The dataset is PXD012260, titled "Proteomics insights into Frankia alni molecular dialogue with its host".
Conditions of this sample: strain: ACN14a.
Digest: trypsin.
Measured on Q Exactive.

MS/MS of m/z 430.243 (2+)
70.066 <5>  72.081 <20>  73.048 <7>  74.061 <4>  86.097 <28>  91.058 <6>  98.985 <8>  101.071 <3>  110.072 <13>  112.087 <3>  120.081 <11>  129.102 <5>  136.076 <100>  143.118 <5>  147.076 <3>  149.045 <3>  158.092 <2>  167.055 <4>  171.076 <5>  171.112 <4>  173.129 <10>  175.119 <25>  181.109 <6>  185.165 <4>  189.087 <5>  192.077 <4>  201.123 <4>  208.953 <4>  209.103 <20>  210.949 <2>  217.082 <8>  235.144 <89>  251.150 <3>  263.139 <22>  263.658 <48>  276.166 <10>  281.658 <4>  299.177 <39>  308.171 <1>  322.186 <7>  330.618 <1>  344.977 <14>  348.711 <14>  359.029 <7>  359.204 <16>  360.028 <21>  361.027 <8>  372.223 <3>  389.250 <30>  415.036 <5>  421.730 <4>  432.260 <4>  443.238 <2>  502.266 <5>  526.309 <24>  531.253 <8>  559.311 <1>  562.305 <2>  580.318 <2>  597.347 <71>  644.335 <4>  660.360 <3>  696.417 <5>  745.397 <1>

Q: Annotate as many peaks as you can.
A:
- imm(V), 72.08
- imm(T), 74.06
- imm(L/I), 86.10
- imm(H), 110.07
- imm(R-NH3), 112.09
- imm(Y), 136.08
- internal VA-CO, 143.12
- y1-NH3, 158.09
- internal VA, 171.11
- y1, 175.12
- internal AH-CO, 181.11
- internal AH, 209.10
- a2, 235.14
- internal HL, 251.15
- b2, 263.14
- y4²⁺, 263.66
- y2, 276.17
- y5²⁺, 299.18
- internal VAH, 308.17
- internal AHL, 322.19
- y6²⁺, 348.71
- y3-NH3, 372.22
- y3, 389.25
- prec-NH3²⁺, 421.73
- y4, 526.31
- y5-NH3, 580.32
- y5, 597.35
- y6, 696.42

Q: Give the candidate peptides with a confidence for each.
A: YVAHLTR - firm

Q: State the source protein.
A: Zinc metalloendopeptidase (FRAAL4107, Q0RIC1), residues 197 to 203.